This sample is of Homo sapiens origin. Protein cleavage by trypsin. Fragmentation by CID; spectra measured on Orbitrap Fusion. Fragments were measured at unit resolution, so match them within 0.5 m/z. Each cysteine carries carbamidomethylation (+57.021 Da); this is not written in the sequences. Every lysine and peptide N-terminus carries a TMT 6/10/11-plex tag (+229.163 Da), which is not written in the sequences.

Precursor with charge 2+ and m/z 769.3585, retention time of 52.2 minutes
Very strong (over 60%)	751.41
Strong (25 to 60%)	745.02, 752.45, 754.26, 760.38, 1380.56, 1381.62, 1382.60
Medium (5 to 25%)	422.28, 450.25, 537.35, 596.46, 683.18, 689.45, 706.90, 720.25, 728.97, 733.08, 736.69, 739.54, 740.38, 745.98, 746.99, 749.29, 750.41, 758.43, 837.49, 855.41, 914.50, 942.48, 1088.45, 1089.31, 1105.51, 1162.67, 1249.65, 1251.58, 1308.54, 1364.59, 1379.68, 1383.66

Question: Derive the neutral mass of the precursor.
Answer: With 1.00728 as the proton mass, (m/z − 1.00728) × 2 = 1536.702 Da.

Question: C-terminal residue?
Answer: R, arginine.

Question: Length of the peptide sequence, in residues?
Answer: The peptide has 14 residues.

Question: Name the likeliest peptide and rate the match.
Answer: GYSSGSSSYGSGGR - 99%

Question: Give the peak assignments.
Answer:
683.18: y7
914.50: y10 +GSS
1088.45: y12 +SS
1251.58: y13 +Y
450.25: b2 +GY
537.35: b3 +S
855.41: b7
942.48: b8 +S
1105.51: b9 +Y
1162.67: b10 +G
1249.65: b11 +S
750.41: b6-18
751.41: b6-17
837.49: b7-18
422.28: a2
740.38: a6
596.46: y6 or a4
760.38: precursor-18^2
752.45: b6-17+i
1089.31: y12+i

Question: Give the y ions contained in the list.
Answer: y7, y10, y12 and y13.

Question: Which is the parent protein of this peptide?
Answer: Keratin, type II cytoskeletal 2 epidermal (KRT2, P35908), residues 531 to 544.